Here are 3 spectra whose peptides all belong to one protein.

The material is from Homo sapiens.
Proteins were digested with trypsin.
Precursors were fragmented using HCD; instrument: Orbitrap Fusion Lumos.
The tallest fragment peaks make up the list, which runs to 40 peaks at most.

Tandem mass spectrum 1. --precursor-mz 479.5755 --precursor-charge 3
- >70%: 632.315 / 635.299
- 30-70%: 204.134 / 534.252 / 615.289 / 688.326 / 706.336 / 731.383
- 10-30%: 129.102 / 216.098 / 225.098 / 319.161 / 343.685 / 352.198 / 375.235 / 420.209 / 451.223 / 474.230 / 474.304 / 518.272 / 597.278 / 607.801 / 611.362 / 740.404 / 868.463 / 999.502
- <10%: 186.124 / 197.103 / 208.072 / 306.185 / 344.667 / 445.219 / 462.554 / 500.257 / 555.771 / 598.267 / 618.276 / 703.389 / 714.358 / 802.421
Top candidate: KQGFGNVATNTDGK, 99%
Ions assigned: 635.299: y6, 632.315: b6, 706.336: y7, 731.383: b7, 688.326: y7-H2O, 615.289: b6-NH3, 534.252: y5, 204.134: y2, 420.209: y4, 129.102: y1-H2O, 216.098: int TN, 319.161: y3, 451.223: y9-H2O 2+, 999.502: b10-H2O, 518.272: b5, 714.358: b7-NH3, 500.257: b5-H2O, 186.124: y2-H2O, 618.276: y6-NH3, 344.667: y7-H2O 2+, 802.421: b8, 703.389: a7

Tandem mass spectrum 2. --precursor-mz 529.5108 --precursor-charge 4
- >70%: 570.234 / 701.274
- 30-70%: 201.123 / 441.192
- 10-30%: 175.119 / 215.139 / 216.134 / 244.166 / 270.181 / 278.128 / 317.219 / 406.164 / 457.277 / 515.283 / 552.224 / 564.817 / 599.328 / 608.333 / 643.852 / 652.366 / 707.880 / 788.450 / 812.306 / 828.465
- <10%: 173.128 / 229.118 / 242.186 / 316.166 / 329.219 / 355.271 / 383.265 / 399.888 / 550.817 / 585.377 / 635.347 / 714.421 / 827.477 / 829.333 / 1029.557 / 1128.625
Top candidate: SKIQKLESDVSAQMEYCR, 99%
Ions assigned: 701.274: y5, 570.234: y4, 441.192: y3, 515.283: b9 2+, 812.306: y6-NH3, 599.328: b11-H2O 2+, 175.119: y1, 608.333: b11 2+, 216.134: b2, 552.224: y4-H2O, 278.128: y2, 564.817: b10 2+, 643.852: b12 2+, 457.277: b4, 406.164: y6-H2O 2+, 707.880: b13 2+, 829.333: y6, 1128.625: b10, 1029.557: b9, 585.377: b5, 329.219: b3, 242.186: int KI

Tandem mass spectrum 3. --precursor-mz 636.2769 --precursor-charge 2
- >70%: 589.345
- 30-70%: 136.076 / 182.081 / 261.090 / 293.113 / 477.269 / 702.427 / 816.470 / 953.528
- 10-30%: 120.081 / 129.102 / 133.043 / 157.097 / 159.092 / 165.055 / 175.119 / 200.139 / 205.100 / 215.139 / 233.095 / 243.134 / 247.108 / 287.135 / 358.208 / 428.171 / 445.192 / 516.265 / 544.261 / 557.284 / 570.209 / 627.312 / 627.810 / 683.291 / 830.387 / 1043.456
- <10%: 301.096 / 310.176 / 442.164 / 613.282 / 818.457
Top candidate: LESDVSAQMEY, 99%
Ions assigned: 182.081: y1, 293.113: y2-H2O, 136.076: immonium Y, 243.134: b2, 215.139: a2, 445.192: b4, 830.387: b8, 287.135: int SAQ, 516.265: a5, 544.261: b5, 442.164: y3, 613.282: b6-H2O

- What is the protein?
  Fibrinogen beta chain (FGB, P02675).

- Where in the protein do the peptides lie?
  SKIQKLESDVSAQMEYCR (207-224), LESDVSAQMEY (212-222), KQGFGNVATNTDGK (300-313).

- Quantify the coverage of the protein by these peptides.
  In residues: 32 of 491, or 7%.